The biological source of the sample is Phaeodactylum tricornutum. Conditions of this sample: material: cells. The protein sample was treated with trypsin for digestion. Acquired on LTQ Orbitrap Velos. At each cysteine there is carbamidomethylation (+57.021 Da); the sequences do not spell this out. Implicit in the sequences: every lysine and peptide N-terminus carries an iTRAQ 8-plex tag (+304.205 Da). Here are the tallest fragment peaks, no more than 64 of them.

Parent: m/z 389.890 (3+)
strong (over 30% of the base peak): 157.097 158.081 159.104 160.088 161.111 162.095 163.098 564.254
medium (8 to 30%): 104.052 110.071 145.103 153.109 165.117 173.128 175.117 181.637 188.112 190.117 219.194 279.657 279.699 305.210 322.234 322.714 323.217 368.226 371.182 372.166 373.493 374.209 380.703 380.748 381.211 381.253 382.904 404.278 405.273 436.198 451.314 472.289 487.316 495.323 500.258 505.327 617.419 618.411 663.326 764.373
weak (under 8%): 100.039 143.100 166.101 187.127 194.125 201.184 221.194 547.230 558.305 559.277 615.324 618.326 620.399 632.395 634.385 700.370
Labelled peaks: imm. M 104.052, y1 175.117, intact tag 305.210, b1 404.278, y3 436.198, b2-18 487.316, y4-64 500.258, b2 505.327, y4-17 547.230, y4 564.254, y5 663.326, y6-64 700.370, y6 764.373
Best hit: VTVQM(ox)NR
Probability correct: 90%
Runners-up: -
Monoisotopic mass: 1166.6384 Da
Share of listed intensity explained: 20%
Backbone bonds with an ion: 5 of 6
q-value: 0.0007
From protein: Coatomer subunit delta (COPdelta, B7GAY9)
Measured neutral mass: 1166.648 Da